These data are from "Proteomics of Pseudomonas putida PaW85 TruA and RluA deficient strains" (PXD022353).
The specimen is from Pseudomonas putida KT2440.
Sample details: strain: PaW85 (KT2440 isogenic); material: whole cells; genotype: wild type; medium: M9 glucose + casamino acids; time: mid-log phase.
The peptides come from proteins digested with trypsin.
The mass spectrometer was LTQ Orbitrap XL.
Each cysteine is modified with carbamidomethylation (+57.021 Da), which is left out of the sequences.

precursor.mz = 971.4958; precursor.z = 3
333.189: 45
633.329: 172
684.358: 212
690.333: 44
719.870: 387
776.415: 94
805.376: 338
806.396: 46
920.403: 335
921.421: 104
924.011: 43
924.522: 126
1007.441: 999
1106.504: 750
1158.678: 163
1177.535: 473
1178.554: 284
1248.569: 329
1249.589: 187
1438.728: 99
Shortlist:
1) AHATILGFLGAEGEALLAAVSDGDTQASAR (90%)
Calculated mass: 2911.4676 Da | Error: -0.7 ppm | Intensity explained: 83% | Bond coverage: 12 of 29 | Protein match: RNA polymerase-associated protein RapA (rapA, Q88NR0) | Position in protein: 367-396 | Taxon: Pseudomonas putida | Observed mass: 2911.466 Da | Order taken from the database: A1-L9, G10-E14, G23-D24, T25-A27, S28-R30
Peak assignments: y3 = 333.189, y6 = 633.329, y8 = 805.376, y9 = 920.403, y10 = 1007.441, y11 = 1106.504, y12 = 1177.535, y13 = 1248.569, b9 = 924.522, b14++ = 684.358, b15 = 1438.728, b15++ = 719.870, b16++ = 776.415